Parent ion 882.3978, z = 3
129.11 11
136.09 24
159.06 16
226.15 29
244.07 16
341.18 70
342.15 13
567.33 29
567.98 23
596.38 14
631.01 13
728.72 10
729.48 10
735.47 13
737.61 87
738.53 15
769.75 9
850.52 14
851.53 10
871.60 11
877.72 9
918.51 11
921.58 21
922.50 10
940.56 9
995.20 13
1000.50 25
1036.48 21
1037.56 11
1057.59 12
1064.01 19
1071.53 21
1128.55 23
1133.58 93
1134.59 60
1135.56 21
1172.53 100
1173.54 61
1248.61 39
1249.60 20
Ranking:
1. GDAEGPARMDATPQDPDADFQELAK | 0.90
Mods: none; Mass error: +0.2 ppm; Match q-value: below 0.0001; From protein: RIKEN cDNA 2900026A02 gene (2900026A02Rik, A0A1B0GR85)
Fragment ions: y1-H2O at 129.11, b3-H2O at 226.15, b3 at 244.07, y10++ at 567.33, y6 at 735.47, y13++ at 737.61, y7 at 850.52, y8 at 921.58, y8 13C at 922.50, b10 at 1000.50, y9 at 1036.48, y9 13C at 1037.56, b11 at 1071.53, y10 at 1133.58, y10 13C at 1134.59, b12 at 1172.53, b12 13C at 1173.54, y11 at 1248.61, y11 13C at 1249.60

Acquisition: Sample from Mus musculus. Experimental condition: strain: TX1072 female embryonic stem cell line or derived clone; material: embryonic stem cell nuclear extract; extract: anti-FLAG immunoprecipitation, on-bead digest. The peptides come from proteins digested with trypsin. Instrument: Orbitrap Fusion (fragmentation by HCD). Expect fragment mass errors of up to 0.5 m/z.